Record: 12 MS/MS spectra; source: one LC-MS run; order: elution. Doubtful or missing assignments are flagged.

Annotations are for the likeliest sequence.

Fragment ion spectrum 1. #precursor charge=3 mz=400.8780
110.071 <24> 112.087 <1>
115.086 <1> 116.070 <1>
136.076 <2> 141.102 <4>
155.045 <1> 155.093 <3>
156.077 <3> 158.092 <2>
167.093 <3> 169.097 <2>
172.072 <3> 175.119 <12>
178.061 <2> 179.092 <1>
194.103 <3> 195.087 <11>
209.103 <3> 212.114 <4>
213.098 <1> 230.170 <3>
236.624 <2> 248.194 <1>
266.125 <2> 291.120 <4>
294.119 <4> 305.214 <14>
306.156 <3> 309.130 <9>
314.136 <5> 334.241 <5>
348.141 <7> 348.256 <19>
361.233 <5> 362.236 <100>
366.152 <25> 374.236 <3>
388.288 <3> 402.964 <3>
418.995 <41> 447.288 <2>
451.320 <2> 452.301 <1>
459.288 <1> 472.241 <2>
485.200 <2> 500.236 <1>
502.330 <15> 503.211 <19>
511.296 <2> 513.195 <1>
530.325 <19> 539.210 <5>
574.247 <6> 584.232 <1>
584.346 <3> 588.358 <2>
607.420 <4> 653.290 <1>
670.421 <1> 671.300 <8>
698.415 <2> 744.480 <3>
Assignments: H immonium at 110.07, int. PA-CO at 141.10, int. HG-CO at 167.09, int. PA at 169.10, y1+ at 172.07, int. HG at 195.09, int. AH at 209.10, int. AHG at 266.13, y2-H2O+ at 291.12, whole tag at 305.21, int. PAH at 306.16, y2+ at 309.13, a1+ at 334.24, y3-H2O+ at 348.14, b1+ at 362.24, y3+ at 366.15, b2+ at 459.29, y4-H2O+ at 485.20, int. PAHGH at 500.24, a3+ at 502.33, y4+ at 503.21, b3+ at 530.33, y5+ at 574.25, a5+ at 670.42, y6+ at 671.30, b5+ at 698.42
First choice: (tmtpro)-GPAPAHGHH(ox) (about even); (tmtpro)-GPAPAHGH(ox)H (less likely)
These differ only in where the modification sits.
Measured neutral mass: 1199.612 Da

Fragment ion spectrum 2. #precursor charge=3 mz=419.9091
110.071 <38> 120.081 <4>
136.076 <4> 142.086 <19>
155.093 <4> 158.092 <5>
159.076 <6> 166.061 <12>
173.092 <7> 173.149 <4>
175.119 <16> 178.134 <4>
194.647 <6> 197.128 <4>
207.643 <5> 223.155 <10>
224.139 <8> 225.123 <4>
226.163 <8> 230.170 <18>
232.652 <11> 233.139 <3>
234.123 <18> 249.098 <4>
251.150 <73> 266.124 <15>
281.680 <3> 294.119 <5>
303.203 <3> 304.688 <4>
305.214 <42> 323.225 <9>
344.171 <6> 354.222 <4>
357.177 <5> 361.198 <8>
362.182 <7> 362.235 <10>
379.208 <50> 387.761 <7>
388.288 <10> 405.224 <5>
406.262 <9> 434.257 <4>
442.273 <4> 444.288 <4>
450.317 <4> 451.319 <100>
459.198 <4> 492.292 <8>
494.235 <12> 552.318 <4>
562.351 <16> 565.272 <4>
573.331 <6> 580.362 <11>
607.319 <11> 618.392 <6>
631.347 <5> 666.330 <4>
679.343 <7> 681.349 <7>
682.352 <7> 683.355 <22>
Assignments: H immonium at 110.07, a2+ at 223.16, y1++ at 226.16, b2-H2O+ at 233.14, b2+ at 251.15, int. HQ at 266.12, y2-H2O++ at 281.68, whole tag at 305.21, int. QLD at 357.18, b3-H2O+ at 361.20, b3-NH3+ at 362.18, b3+ at 379.21, y1+ at 451.32, b4+ at 492.29, int. HQLD at 494.24, y2-H2O+ at 562.35, y2+ at 580.36, b5+ at 607.32
First choice: LHQLDAEK(tmtpro) (almost certain)
Formula: C49[13C]7H93N13[15N]2O17 | Cleavages seen: 6 of 7 | Protein match: Tripeptidyl-peptidase 2 (Tpp2, Q64514) | Residues: 1073-1080 | Taxon: Mus musculus | Measured neutral mass: 1256.705 Da

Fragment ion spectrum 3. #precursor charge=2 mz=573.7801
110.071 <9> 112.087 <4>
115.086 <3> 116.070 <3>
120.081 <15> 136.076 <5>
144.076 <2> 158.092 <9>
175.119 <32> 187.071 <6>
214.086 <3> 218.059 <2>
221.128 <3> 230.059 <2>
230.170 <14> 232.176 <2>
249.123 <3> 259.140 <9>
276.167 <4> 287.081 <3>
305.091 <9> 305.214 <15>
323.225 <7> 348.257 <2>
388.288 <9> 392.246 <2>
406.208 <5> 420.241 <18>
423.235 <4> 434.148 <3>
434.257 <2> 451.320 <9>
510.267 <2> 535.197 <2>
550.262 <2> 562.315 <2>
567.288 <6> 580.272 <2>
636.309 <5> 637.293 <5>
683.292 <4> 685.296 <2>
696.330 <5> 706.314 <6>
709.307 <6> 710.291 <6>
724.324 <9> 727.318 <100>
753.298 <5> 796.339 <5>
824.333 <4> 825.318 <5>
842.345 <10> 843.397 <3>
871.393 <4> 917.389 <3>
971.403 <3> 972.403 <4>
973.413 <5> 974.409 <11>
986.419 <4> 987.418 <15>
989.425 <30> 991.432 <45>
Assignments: R-NH3 immonium at 112.09, F immonium at 120.08, y1-NH3+ at 158.09, y1+ at 175.12, int. C(cam)G at 218.06, int. FT-CO at 221.13, int. FT at 249.12, y2-NH3+ at 259.14, y2+ at 276.17, int. C(cam)GS-H2O at 287.08, int. C(cam)GS at 305.09, whole tag at 305.21, a1+ at 392.25, y3-NH3+ at 406.21, b1+ at 420.24, y3+ at 423.24, y4+ at 510.27, y5-NH3+ at 550.26, y5+ at 567.29, b2+ at 580.27, b3+ at 637.29, a4+ at 696.33, b4-H2O+ at 706.31, y6-H2O+ at 709.31, y6-NH3+ at 710.29, b4+ at 724.32, y6+ at 727.32, a5+ at 843.40, b5+ at 871.39
First choice: (tmtpro)-N(deam)C(cam)GSFTR (almost certain)
Formula: C41[13C]7H76N12[15N]2O16S | Cleavages seen: 6 of 6 | Protein match: ATP-citrate synthase (Acly, Q91V92) | Residues: 1029-1035 | Taxon: Mus musculus | Measured neutral mass: 1145.546 Da

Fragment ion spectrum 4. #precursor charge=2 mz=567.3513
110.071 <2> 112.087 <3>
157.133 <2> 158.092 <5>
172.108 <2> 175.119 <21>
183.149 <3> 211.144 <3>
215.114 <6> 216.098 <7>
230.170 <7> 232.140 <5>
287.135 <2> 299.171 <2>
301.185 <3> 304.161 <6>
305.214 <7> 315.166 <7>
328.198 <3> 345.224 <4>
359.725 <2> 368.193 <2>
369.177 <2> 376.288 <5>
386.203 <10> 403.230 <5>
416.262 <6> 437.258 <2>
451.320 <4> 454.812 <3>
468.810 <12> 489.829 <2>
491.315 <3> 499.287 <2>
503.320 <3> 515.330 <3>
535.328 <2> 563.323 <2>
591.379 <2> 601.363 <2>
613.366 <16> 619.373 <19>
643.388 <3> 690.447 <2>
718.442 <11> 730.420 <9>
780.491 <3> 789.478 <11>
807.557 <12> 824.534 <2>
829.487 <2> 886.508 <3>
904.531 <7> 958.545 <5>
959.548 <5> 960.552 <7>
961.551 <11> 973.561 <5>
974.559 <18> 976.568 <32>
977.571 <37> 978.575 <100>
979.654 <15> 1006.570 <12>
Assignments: R-NH3 immonium at 112.09, y1-NH3+ at 158.09, y1+ at 175.12, y2-NH3+ at 215.11, y2+ at 232.14, int. QVA at 299.17, whole tag at 305.21, int. SQV at 315.17, y3-NH3+ at 328.20, y3+ at 345.22, a1+ at 376.29, int. SQVA at 386.20, y4+ at 416.26, b2+ at 491.32, y5+ at 515.33, a3+ at 591.38, b3-H2O+ at 601.36, b3+ at 619.37, y6+ at 643.39, a4+ at 690.45, b4+ at 718.44, y7+ at 730.42, b5+ at 789.48
First choice: (tmtpro)-VSQVAIGR (almost certain)
Formula: C43[13C]7H89N13[15N]2O14 | Cleavages seen: 7 of 7 | Protein match: UDP-glucose 4-epimerase (Gale, Q8R059) | Residues: 211-218 | Taxon: Mus musculus | Measured neutral mass: 1132.688 Da

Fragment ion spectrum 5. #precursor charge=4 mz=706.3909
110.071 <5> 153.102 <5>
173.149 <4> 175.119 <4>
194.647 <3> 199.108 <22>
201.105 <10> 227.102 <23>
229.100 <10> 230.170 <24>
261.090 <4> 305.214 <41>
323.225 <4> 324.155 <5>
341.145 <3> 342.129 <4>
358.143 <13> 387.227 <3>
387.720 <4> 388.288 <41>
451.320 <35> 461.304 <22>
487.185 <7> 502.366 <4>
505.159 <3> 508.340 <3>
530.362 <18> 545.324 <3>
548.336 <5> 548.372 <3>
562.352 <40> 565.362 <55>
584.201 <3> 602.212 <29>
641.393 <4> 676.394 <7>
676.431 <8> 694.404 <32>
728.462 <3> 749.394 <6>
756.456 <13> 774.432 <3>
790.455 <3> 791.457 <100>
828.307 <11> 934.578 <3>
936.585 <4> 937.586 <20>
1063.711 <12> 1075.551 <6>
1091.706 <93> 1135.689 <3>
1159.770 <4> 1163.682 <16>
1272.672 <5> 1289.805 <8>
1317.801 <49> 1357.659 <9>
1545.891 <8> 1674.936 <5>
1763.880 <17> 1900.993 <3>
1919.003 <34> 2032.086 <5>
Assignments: int. EP-CO at 199.11, int. PM-CO at 201.11, int. EP at 227.10, int. PM at 229.10, int. ME at 261.09, whole tag at 305.21, int. PEP at 324.16, int. PEN at 341.15, int. EPM at 358.14, y4-H2O++ at 387.23, y4-NH3++ at 387.72, y1+ at 451.32, int. EPME at 487.19, int. PK(tmtpro)-CO at 502.37, int. MEED at 505.16, int. PK(tmtpro) at 530.36, b2-NH3+ at 545.32, y2-NH3+ at 548.34, b2+ at 562.35, y2+ at 565.36, int. PMEED at 602.21, b3-H2O+ at 641.39, y3-H2O+ at 676.39, y3+ at 694.40, int. EPK(tmtpro)P at 756.46, y4-NH3+ at 774.43, y4+ at 791.46, a4+ at 1063.71, b4+ at 1091.71, a6+ at 1289.81, b6+ at 1317.80, b8+ at 1545.89, b9+ at 1674.94, b11-H2O+ at 1900.99, b11+ at 1919.00, b12+ at 2032.09
First choice: K(tmtpro)EPK(tmtpro)PEPMEEDLPENK(tmtpro) (highly likely); (tmtpro)-KEPK(tmtpro)PEPMEEDLPENK(tmtpro) (less likely)
These differ only in where the modification sits.
Formula: C106[13C]21H207N23[15N]6O39S | Cleavages seen: 10 of 15 | Protein match: Stress-induced-phosphoprotein 1 (Stip1, Q60864) | Residues: 207-222 | Taxon: Mus musculus | Measured neutral mass: 2821.534 Da

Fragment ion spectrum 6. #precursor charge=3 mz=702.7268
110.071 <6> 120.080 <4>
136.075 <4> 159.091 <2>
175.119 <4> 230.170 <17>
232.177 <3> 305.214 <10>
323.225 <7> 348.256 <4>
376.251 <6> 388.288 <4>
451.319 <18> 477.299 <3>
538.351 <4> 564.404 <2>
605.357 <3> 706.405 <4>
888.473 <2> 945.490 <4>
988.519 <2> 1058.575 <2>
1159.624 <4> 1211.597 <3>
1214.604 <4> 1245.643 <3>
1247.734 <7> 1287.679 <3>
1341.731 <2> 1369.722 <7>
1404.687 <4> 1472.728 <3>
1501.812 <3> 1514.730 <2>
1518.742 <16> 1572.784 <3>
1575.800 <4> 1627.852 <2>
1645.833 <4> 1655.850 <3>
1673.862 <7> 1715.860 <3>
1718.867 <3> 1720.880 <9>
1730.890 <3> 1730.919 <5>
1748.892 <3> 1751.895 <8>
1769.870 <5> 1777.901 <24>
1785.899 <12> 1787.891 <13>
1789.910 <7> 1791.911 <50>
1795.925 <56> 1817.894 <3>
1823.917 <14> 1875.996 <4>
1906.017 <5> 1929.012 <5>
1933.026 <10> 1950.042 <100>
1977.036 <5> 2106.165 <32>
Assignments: whole tag at 305.21, a1+ at 348.26, b1+ at 376.25, y1+ at 451.32, b2+ at 477.30, y2+ at 538.35, b3+ at 605.36, b4+ at 706.41, y5+ at 888.47, y6+ at 945.49, y7+ at 1058.58, y8+ at 1159.62, y9+ at 1287.68, a10+ at 1341.73, b10+ at 1369.72, y11+ at 1501.81, a13+ at 1627.85, b13+ at 1655.85, y13+ at 1730.92, parent+ at 2106.17
First choice: (tmtpro)-ATQTLQTLGEAQSK(tmtpro) plus a sodium ion in place of a proton (+21.982 Da), site not determined (about even)
Measured neutral mass: 2105.159 Da

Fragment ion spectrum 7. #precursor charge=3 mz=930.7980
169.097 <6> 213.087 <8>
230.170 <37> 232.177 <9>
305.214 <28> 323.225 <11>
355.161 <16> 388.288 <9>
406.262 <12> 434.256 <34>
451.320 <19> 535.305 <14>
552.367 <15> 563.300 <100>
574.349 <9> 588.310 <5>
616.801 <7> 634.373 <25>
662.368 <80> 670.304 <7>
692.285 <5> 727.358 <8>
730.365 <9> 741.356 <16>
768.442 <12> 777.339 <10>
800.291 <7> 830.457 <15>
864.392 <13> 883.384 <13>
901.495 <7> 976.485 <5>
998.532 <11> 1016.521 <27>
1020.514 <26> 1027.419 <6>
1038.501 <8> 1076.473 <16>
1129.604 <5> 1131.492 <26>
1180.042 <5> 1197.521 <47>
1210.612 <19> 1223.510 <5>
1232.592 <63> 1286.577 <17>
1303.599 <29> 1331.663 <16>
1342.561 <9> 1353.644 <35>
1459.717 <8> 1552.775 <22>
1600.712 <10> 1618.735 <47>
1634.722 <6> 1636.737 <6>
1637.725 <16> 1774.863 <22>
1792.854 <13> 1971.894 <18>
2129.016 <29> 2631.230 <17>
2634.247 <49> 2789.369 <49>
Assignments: int. PA at 169.10, whole tag at 305.21, int. PAAD at 355.16, a1+ at 406.26, b1+ at 434.26, y1+ at 451.32, a2+ at 535.31, y2+ at 552.37, b2+ at 563.30, y8++ at 616.80, a3+ at 634.37, b3+ at 662.37, y10++ at 730.37, y4+ at 768.44, b5+ at 830.46, b6+ at 901.50, y6+ at 998.53, b7+ at 1016.52, b8+ at 1129.60, y8+ at 1232.59, b10+ at 1331.66, b11+ at 1459.72, y13+ at 1774.86, b14+ at 1792.85, y17+ at 2129.02
First choice: (tmtpro)-EEVPAADLSDQVPDTESETK(tmtpro) with a sodium ion in place of a proton (+21.982 Da) (unlocalised) (highly likely)
Protein match: Complement C3 (C3, Q2UVX4) | Residues: 959-978 | Taxon: Bos taurus | Measured neutral mass: 2789.372 Da

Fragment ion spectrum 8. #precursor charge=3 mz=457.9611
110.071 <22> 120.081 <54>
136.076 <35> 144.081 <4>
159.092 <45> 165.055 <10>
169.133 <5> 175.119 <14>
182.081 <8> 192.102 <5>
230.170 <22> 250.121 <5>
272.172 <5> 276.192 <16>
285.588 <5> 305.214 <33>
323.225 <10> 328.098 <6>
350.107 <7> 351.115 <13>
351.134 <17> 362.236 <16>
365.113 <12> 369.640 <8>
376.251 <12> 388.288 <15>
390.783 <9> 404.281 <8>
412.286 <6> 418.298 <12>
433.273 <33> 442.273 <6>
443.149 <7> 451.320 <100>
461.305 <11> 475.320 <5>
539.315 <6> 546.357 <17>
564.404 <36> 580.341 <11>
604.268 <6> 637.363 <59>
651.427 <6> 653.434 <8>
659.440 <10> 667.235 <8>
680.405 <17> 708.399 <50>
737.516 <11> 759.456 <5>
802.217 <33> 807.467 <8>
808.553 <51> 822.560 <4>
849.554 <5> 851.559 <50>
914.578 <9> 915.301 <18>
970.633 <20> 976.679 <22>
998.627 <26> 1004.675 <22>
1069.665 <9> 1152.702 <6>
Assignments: F immonium at 120.08, whole tag at 305.21, b1+ at 362.24, b2+ at 433.27, y1+ at 451.32, y2+ at 564.40, b3+ at 580.34, b4+ at 637.36, a5+ at 680.41, b5+ at 708.40, b6+ at 807.47
First choice: (tmtpro)-GAFGAVIK(tmtpro) at M+1 (almost certain)
Formula: C52[13C]14H109N11[15N]4O15 | Cleavages seen: 7 of 7 | Protein match: eIF-2-alpha kinase GCN2 (Eif2ak4, Q9QZ05) | Residues: 598-605 | Taxon: Mus musculus | Measured neutral mass: 1370.861 Da (M+1 peak)

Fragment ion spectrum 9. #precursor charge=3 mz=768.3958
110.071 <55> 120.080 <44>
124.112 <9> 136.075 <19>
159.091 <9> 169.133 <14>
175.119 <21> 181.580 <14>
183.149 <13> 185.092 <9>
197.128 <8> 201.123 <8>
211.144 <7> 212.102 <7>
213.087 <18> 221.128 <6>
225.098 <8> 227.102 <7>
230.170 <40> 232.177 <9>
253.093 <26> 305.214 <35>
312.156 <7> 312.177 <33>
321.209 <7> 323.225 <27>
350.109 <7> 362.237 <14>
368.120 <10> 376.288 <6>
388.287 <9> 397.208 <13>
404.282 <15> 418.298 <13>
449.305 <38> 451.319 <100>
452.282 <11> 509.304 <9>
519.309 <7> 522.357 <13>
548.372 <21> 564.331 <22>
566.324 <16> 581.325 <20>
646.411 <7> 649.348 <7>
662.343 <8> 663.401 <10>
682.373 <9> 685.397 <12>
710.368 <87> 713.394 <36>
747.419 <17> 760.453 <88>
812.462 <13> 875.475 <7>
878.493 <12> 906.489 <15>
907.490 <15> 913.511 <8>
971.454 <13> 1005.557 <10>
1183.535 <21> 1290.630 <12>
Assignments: H immonium at 110.07, F immonium at 120.08, y1+ at 175.12, whole tag at 305.21, y2+ at 312.18, b1+ at 452.28, b2+ at 581.33, a3+ at 682.37, b3+ at 710.37, a5+ at 878.49, b5+ at 906.49, b5+ M+1 at 907.49, y8+ at 971.45, b6+ at 1005.56, y10+ at 1183.54
First choice: (tmtpro)-FEEPVVLPDLSDQTDHR at M+2 (almost certain)
Formula: C95[13C]7H158N24[15N]2O34 | Cleavages seen: 9 of 16 | Protein match: Neurogenic locus notch homolog protein 1 (Notch1, Q01705) | Residues: 1815-1831 | Taxon: Mus musculus | Measured neutral mass: 2302.166 Da (M+2 peak)

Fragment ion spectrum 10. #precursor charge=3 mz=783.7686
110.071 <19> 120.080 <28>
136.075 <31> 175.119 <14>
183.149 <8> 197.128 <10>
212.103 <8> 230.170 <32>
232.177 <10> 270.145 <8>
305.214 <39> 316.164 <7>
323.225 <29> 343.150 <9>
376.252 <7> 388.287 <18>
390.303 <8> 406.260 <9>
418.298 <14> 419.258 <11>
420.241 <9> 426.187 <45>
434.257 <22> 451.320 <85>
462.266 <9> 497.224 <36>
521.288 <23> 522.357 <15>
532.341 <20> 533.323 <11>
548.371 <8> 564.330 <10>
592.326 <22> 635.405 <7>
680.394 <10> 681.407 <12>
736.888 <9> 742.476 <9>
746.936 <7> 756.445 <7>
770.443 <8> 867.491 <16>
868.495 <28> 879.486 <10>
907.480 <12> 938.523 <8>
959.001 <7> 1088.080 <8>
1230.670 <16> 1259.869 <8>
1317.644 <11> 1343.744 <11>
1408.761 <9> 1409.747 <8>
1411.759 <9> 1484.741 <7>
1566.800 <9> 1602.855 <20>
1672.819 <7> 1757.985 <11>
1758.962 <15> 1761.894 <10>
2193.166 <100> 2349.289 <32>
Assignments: F immonium at 120.08, whole tag at 305.21, int. APF at 316.16, a1+ at 406.26, b1+ at 434.26, y1+ at 451.32, b2+ at 521.29, y2+ at 522.36, a3+ at 564.33, b3+ at 592.33, y14++ at 879.49, b6+ at 907.48, y9+ at 1230.67, y10+ at 1343.74, y14+ at 1757.99, parent+ at 2349.29
First choice: (tmtpro)-ESAPFAVIGSNTVVEAK(tmtpro) with a sodium ion in place of a proton (+21.982 Da); the site is not settled (highly likely)
Measured neutral mass: 2348.284 Da

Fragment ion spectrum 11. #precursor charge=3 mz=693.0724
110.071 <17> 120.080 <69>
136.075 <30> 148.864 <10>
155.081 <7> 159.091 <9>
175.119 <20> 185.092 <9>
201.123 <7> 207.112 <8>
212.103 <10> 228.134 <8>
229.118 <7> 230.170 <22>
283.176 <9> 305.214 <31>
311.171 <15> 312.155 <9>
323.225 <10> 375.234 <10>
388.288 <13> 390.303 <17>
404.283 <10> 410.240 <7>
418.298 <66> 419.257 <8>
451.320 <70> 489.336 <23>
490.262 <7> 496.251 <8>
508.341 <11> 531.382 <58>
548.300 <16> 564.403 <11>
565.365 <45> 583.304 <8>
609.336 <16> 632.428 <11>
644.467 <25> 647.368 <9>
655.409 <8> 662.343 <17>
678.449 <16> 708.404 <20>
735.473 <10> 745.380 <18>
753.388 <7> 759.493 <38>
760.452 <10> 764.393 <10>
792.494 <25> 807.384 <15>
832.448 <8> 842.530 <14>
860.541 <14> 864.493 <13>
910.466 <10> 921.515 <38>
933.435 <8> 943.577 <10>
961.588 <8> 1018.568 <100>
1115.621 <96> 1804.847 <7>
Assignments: F immonium at 120.08, int. PG at 155.08, y1+ at 175.12, int. LS at 201.12, int. PGG at 212.10, int. LD at 229.12, whole tag at 305.21, int. PGGV at 311.17, a1+ at 390.30, int. PGGVV at 410.24, b1+ at 418.30, y4+ at 496.25, b2+ at 531.38, y5+ at 609.34, b3+ at 644.47, y6+ at 708.40, b4+ at 759.49, b5-H2O+ at 842.53, b5+ at 860.54, y8+ at 864.49, y9+ at 921.52, b6-H2O+ at 943.58, b6+ at 961.59, y10+ at 1018.57, y11+ at 1115.62
First choice: (tmtpro)-LLLDTTPPGGVVLSSFR at M+1 (almost certain)
Formula: C89[13C]7H159N21[15N]2O27 | Cleavages seen: 13 of 16 | Protein match: Ral guanine nucleotide dissociation stimulator-like 2 (Rgl2, Q61193) | Residues: 8-24 | Taxon: Mus musculus | Measured neutral mass: 2076.195 Da (M+1 peak)

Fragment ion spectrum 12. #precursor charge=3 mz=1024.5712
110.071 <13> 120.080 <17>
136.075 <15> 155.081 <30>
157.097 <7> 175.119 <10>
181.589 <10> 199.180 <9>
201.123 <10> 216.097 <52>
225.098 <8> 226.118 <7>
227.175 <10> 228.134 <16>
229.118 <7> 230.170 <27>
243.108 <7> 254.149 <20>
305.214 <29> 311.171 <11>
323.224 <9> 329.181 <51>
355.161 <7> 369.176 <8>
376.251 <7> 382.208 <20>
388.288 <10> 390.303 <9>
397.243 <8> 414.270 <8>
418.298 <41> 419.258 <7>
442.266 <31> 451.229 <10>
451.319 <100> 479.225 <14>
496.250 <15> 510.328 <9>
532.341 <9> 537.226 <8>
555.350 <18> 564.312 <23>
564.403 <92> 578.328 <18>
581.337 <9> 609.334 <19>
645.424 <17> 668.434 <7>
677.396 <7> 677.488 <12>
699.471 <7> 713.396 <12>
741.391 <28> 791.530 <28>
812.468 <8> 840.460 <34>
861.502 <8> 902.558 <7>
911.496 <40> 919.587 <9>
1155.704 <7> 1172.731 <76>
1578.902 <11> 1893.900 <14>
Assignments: int. PG at 155.08, int. GV at 157.10, int. II-CO at 199.18, int. SI at 201.12, b2+ at 216.10, int. II at 227.18, int. NI at 228.13, int. DL at 229.12, int. QN at 243.11, int. GVP at 254.15, whole tag at 305.21, b3-H2O+ at 311.17, b3+ at 329.18, int. DGVP at 369.18, int. PGVQ at 382.21, a4+ at 414.27, b4+ at 442.27, y1+ at 451.32, int. PGVQN at 496.25, b5+ at 555.35, y2+ at 564.40, int. PGVQNI at 609.33, b6+ at 668.43, y3+ at 677.49, y4+ at 791.53, y5-NH3+ at 902.56, y5+ at 919.59, y8-NH3+ at 1155.70, y8+ at 1172.73
First choice: TNIILLGDSIGDLTMADGVPGVQNILK(tmtpro) (highly likely)
Formula: C129[13C]7H232N32[15N]2O43S | Cleavages seen: 11 of 26 | Protein match: 7-methylguanosine phosphate-specific 5'-nucleotidase (Nt5c3b, Q3UFY7) | Residues: 223-249 | Taxon: Mus musculus | Measured neutral mass: 3070.692 Da

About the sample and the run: Derived from Mus musculus. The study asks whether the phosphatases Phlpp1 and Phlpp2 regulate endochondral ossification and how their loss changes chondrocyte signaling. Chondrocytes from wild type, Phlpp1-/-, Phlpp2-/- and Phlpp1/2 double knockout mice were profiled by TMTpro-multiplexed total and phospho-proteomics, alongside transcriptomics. Experimental condition: material: chondrocytes; extract: total protein (unenriched); fraction: 06. Proteolysis: trypsin. Mass spectrometer: Orbitrap Fusion Lumos.